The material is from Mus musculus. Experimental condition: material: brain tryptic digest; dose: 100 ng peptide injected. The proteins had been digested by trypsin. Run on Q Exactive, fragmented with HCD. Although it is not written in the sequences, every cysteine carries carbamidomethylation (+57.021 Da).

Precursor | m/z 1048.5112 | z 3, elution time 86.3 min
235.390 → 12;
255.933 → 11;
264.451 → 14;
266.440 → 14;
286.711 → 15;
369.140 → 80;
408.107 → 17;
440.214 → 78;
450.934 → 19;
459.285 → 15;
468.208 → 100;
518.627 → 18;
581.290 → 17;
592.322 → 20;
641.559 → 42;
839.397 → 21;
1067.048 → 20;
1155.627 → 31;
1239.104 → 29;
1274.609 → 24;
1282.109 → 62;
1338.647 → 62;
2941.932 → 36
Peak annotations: 1155.63 y12, 1282.11 y24 2+, 1338.65 y25 2+ +L, 369.14 b4, 468.21 b5 +V, 581.29 b6 +L, 1274.61 b12, 440.21 a5
Putative peptide: Q[Ammonia-loss]AEGVLSSQEYVLSHTEM[Oxidation]PGTLQAADAAIK (confidence 35%) or none of these (confidence 65%)
Neutral mass: 3142.512 Da